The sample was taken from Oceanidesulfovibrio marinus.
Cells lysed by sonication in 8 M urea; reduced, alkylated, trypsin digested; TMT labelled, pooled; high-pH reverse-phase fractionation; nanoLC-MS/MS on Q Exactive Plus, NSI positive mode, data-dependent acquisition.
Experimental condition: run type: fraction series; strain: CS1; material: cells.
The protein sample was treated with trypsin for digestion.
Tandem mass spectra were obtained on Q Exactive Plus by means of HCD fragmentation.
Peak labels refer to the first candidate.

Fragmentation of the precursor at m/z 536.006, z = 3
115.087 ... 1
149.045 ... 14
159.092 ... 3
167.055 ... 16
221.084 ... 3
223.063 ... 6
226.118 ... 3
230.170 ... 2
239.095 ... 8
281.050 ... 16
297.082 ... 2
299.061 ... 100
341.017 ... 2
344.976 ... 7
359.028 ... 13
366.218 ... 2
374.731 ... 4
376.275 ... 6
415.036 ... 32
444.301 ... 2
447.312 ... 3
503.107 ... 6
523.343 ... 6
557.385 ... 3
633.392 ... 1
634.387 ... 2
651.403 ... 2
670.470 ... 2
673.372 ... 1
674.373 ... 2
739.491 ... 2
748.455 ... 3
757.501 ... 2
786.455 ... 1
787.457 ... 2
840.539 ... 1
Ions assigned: y2 523.343, y1 376.275, y4^2 374.731, b3 557.385, y4 748.455, b4 670.470, b5-H2O 739.491, b2 444.301, y3 651.403, y4-NH3^2 366.218, intact tag 230.170, b5 757.501, y3-H2O 633.392, b6-H2O 840.539
Leading candidate: [+229.1629]-ITILSTPQFK[+229.1629], good, 90%
PTMs: a TMT 6/10/11-plex tag on the N-terminus and a TMT 6/10/11-plex tag on K10
Elemental formula: C70[13C]8H130N14[15N]2O19
Calculated monoisotopic mass: 1604.9907 Da
Bonds covered: 8 of 9
Organism: Oceanidesulfovibrio marinus